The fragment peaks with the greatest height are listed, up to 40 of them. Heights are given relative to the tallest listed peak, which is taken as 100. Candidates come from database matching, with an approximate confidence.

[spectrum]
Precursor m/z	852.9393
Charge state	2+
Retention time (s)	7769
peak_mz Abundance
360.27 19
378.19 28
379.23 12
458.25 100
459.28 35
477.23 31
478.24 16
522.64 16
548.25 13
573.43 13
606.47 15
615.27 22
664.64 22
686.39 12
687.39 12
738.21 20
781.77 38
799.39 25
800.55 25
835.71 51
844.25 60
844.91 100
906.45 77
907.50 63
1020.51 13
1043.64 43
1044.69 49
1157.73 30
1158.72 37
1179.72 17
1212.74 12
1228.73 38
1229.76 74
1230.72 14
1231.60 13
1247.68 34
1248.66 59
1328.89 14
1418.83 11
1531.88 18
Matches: {"[Acetyl]-TSFVANHGYLDGLLR": "very high, 99%"}
Formula: C77H117N21O23
Error: +0.5 ppm
Matched intensity: 60%
Cleavages seen: 10 of 14
From protein: V-type proton ATPase subunit (PAPYR_3653, A0ABQ8UM46)
Fragment annotation:
360.27  b3-H2O
378.19  b3
458.25  y4
459.28  y4 isotope
477.23  b4
522.64  y9++
548.25  b5
573.43  y5
615.27  y11++ or b11-H2O++
664.64  y12++
686.39  y6
738.21  y13++
781.77  y14++
799.39  b7
844.25  parent-H2O++
844.91  parent-NH3++
906.45  y8
1043.64  y9
1157.73  y10
1228.73  y11
1247.68  b11

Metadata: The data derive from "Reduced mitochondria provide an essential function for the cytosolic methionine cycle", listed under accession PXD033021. Derived from Paratrimastix pyriformis. Conditions of this sample: material: cells; tmt channels: differential centrifugation subcellular fractions (LOPIT). Proteolytic enzyme: trypsin. The measurements used Orbitrap Fusion as the mass spectrometer and CID for fragmentation. Fragment masses are of low resolution, good to about 0.5 m/z.